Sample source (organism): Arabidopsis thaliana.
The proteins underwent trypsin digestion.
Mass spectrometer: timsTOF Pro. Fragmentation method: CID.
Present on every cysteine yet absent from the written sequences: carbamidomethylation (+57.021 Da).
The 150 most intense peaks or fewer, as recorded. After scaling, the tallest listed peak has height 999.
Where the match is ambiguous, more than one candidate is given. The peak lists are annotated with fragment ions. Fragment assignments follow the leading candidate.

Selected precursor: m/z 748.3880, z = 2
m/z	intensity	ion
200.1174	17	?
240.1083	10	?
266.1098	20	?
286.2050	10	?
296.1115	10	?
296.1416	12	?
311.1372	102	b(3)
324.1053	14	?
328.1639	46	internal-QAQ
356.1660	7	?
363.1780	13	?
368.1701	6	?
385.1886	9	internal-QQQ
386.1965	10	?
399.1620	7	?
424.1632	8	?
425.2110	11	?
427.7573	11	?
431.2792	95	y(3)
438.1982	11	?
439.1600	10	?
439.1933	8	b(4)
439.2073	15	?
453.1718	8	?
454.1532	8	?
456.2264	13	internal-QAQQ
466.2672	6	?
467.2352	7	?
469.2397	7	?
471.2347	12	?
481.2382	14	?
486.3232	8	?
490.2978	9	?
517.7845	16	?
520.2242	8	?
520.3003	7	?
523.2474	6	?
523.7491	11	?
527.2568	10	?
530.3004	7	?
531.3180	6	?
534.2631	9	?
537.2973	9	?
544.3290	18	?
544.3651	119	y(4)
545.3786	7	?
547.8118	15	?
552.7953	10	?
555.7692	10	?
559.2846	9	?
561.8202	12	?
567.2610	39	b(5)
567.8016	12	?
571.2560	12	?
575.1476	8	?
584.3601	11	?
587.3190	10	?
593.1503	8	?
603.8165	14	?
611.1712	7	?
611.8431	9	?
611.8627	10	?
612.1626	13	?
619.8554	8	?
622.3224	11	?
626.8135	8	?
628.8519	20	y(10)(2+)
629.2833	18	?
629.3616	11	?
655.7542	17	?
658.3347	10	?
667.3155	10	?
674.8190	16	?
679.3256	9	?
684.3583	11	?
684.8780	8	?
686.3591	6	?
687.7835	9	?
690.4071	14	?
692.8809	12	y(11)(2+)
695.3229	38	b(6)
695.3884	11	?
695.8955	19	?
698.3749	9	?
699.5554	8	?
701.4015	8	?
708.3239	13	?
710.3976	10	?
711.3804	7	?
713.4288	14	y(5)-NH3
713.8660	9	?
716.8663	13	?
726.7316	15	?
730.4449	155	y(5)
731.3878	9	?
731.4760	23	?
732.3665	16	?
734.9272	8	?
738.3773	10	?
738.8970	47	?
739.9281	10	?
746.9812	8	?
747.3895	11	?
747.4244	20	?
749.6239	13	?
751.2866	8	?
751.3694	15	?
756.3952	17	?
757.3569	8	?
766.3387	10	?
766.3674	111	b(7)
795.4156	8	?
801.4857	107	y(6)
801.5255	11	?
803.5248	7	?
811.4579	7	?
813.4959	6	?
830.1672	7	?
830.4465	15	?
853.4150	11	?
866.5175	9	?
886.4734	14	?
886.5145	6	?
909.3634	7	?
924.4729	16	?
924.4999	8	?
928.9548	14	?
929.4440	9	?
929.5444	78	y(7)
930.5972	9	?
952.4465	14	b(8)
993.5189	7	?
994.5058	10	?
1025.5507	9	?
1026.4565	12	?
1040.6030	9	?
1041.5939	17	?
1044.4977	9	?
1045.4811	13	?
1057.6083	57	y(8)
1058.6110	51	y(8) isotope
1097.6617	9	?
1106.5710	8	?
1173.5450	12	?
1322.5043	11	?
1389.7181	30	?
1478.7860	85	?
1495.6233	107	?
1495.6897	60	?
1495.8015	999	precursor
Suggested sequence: [-17.0265]-QQAQQQAWLQKR
Estimated confidence: 99%
Molecular formula: C65H102N22O19 | Share of listed intensity explained: 56% | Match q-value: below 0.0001 | Neutral mass: 1494.761 Da